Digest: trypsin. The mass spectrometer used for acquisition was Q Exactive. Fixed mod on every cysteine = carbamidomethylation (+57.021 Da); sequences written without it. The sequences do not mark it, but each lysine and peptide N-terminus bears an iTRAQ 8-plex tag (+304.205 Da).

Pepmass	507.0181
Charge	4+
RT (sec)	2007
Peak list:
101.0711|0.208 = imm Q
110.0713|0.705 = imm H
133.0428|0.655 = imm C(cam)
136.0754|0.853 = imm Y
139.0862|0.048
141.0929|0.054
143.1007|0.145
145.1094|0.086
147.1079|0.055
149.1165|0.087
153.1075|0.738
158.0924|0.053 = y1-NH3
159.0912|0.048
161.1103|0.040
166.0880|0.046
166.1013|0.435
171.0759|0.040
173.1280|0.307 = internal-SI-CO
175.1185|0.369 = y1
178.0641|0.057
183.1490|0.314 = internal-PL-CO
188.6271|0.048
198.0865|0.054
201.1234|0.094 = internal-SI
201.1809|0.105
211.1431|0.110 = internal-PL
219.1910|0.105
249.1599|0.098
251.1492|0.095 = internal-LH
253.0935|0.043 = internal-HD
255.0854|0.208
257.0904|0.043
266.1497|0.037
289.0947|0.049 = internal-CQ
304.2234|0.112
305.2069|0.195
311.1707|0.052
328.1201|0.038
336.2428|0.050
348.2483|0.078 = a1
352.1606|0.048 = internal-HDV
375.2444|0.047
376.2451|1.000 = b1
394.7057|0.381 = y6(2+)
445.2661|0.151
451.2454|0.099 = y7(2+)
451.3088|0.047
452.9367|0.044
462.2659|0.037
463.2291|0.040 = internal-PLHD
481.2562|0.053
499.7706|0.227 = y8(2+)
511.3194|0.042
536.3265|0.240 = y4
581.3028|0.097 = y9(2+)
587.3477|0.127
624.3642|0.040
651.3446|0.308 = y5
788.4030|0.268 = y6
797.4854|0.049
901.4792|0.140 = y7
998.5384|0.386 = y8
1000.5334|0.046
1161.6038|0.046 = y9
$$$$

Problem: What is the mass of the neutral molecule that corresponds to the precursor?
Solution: First m/z − 1.00728, then × 4: 2024.043 Da.

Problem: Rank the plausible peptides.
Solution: ACQSIYPLHDVYVR 99%

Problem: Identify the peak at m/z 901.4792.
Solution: The peak at m/z 901.4792 comes from y7, that is, the last 7 residues (LHDVYVR), charge 1+.

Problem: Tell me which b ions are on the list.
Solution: b1.

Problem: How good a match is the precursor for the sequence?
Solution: Theoretical m/z = 507.0187, thus error = -1.2 ppm.